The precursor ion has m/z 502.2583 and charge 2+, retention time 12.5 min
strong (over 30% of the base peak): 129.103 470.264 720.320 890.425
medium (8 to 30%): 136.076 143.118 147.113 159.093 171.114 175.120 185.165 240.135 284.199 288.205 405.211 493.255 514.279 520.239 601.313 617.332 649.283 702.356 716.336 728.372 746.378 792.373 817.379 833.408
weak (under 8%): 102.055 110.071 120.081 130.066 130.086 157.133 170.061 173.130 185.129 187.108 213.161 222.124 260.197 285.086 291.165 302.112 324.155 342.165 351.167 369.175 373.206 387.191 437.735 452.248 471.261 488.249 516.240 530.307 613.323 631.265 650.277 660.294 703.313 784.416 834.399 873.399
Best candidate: LGIAEDNSGK (confidence 99%)
Formula: C41H70N12O17
Mass error: +3.8 ppm
Intensity explained: 50%
Backbone bonds with an ion: 8 of 9
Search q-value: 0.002
Protein: MinD superfamily P-loop ATPase, contains an inserted ferredoxin domain (SAMN02745219_02246, A0A1M6I8J5)
Observed mass: 1002.502 Da
Stretches of unproven order: S8-G9
Marked peaks: 720.32 is y7+, 890.43 is y9+, 129.10 is y1-H2O+, 649.28 is y6+, 171.11 is b2+, 520.24 is y5+, 833.41 is y8+, 143.12 is a2+, 493.26 is prec-H2O++, 405.21 is y4+, 284.20 is b3+, 147.11 is y1+, 130.09 is y1-NH3+, 291.17 is y3+, 185.13 is internal-IA, 157.13 is internal-IA-CO, 102.06 is imm. E, 873.40 is y9-NH3+, 187.11 is y2-NH3+

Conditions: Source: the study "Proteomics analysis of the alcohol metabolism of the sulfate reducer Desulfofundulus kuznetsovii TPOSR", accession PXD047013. Sample: Desulfofundulus sp. TPOSR. Conditions of this sample: strain: TPOSR (DSM 110707); genome: GCF_011393055.1; material: cells; treatment: methanol (20 mM) as electron donor; time: mid-exponential phase. Digest: trypsin. Peptides were fragmented with HCD and the spectra were recorded on Orbitrap Exploris 480.